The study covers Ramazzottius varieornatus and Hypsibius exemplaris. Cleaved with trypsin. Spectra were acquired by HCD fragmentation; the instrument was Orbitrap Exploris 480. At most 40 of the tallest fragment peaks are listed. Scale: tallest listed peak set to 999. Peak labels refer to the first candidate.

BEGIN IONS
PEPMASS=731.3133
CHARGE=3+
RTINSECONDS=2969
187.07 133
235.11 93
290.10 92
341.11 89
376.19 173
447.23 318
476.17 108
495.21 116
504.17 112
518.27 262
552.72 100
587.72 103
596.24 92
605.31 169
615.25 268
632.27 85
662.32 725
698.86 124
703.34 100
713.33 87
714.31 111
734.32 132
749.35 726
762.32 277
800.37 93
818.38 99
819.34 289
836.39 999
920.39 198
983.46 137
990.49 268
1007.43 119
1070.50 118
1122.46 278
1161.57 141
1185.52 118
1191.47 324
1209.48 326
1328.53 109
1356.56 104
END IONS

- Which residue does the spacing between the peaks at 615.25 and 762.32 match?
  The distance between the peaks is 147.07, which fits the residue mass of phenylalanine (F), 147.07.

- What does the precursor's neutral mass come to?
  Result 2190.918 Da; calc: (m/z − 1.00728) × 3.

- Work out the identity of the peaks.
  235.11 [int(SF)] | 290.10 [int(SDS)] | 376.19 [y3+] | 447.23 [y4+] | 495.21 [b9-H2O++] | 518.27 [y5+] | 552.72 [b10-H2O++] | 596.24 [b11-H2O++] | 605.31 [y6+] | 615.25 [b5+] | 662.32 [y7+] | 734.32 [a6+] | 749.35 [y8+] | 762.32 [b6+] | 818.38 [y9-H2O+] | 819.34 [b7+] | 836.39 [y9+] | 920.39 [b8+] | 983.46 [y10+] | 1007.43 [b9+] | 1070.50 [y11+] | 1122.46 [b10+] | 1185.52 [y12+] | 1191.47 [b11-H2O+] | 1209.48 [b11+] | 1356.56 [b12+]

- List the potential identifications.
  1) DRDNNFGTSDSFSSGSAASNR, near certain

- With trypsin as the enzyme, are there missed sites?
  missed=1; after R2.

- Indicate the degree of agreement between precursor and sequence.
  The deviation from the calculated m/z of 731.3127 is +0.8 ppm.

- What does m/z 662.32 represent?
  The ion observed at m/z 662.32 is y7+. It represents the last 7 residues (GSAASNR), charge 1+.